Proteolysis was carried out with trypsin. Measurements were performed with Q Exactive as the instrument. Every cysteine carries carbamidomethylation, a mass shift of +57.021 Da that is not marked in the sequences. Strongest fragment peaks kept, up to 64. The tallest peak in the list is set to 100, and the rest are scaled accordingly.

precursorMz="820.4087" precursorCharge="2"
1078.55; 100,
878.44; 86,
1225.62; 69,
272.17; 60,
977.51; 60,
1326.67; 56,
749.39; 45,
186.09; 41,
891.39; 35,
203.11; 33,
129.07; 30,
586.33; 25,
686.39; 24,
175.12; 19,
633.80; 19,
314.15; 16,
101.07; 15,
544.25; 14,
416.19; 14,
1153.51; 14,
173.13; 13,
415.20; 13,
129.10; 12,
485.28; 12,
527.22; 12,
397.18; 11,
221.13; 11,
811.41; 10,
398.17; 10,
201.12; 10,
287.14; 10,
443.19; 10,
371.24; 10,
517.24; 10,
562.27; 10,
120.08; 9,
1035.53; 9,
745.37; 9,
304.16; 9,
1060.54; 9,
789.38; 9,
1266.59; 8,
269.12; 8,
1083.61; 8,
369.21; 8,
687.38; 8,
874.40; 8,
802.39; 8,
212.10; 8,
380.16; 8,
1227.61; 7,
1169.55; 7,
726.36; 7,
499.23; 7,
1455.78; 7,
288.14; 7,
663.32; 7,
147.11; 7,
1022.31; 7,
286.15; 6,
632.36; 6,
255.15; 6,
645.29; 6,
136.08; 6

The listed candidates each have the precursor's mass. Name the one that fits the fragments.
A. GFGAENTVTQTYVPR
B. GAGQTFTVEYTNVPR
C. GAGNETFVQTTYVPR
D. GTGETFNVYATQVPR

B, GAGQTFTVEYTNVPR.

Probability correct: 99%
Ion assignments: 101.07 = a2 | 120.08 = immonium F | 129.07 = b2 | 136.08 = immonium Y | 173.13 = internal TV-CO | 175.12 = y1 | 186.09 = b3 | 201.12 = internal TV | 255.15 = y2-NH3 | 269.12 = internal GQT-H2O | 272.17 = y2 | 286.15 = a4 | 287.14 = internal GQT | 314.15 = b4 | 371.24 = y3 | 397.18 = b5-H2O | 398.17 = b5-NH3 | 415.20 = b5 | 485.28 = y4 | 544.25 = b6-H2O | 562.27 = b6 | 586.33 = y5 | 645.29 = b7-H2O | 663.32 = b7 | 749.39 = y6 | 811.41 = parent-H2O^2 | 874.40 = b9-NH3 | 878.44 = y7 | 977.51 = y8 | 1060.54 = y9-H2O | 1078.55 = y9 | 1225.62 = y10 | 1326.67 = y11